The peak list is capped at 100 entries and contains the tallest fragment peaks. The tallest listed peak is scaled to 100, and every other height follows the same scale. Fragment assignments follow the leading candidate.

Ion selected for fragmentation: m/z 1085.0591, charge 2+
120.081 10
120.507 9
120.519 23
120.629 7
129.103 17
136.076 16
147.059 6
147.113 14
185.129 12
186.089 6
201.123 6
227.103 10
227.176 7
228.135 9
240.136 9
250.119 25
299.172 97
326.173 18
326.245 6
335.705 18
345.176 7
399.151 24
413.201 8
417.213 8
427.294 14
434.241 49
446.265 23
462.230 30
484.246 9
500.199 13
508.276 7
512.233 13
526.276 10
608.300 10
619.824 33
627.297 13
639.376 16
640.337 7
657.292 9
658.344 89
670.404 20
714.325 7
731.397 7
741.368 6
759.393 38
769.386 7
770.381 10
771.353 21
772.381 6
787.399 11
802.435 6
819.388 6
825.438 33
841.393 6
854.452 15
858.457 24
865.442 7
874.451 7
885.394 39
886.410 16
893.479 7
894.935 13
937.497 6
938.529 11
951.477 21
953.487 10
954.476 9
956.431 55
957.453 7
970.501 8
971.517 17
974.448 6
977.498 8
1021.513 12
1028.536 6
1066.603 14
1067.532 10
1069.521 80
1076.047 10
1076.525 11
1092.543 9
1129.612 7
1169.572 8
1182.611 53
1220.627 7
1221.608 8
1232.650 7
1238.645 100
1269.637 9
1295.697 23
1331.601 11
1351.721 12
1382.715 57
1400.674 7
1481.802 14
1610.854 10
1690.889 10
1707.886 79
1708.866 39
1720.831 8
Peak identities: 147.11 [y1]; 627.30 [y5]; 714.33 [y6]; 771.35 [y7]; 885.39 [y8]; 956.43 [y9]; 1069.52 [y10]; 1182.61 [y11]; 1295.70 [y12]; 1382.72 [y13]; 1481.80 [y14]; 1610.85 [y15]; 1707.89 [y16]; 854.45 [y16++]; 185.13 [b2]; 299.17 [b3]; 462.23 [b4]; 787.40 [b7]; 129.10 [y1-H2O]; 345.18 [y3-H2O]; 769.39 [b7-H2O]; 770.38 [b7-NH3]; 970.50 [b9-NH3]; 434.24 [a4]; 1076.05 [parent-H2O++]; 326.17 [int PEV]; 413.20 [int PEVS]; 427.29 [int SLIL]; 639.38 [int PEVSLI]; 136.08 [imm(Y)]
Best hit: LANYPEVSLILANGSTYSEK (prob. 99%)
PTMs: none
Monoisotopic mass: 2168.1001 Da
Share of listed intensity explained: 45%
Cleavages seen: 15 of 19
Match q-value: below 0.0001
Species: Cellulophaga lytica

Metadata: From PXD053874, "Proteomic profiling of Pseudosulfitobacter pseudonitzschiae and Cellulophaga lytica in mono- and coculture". Species in the dataset: Cellulophaga lytica and Pseudosulfitobacter pseudonitzschiae. The sample: material: cells from agar colonies; medium: RMAR agar (1.2% agar). Proteolysis was carried out with trypsin. These are HCD spectra acquired on Orbitrap Exploris 480.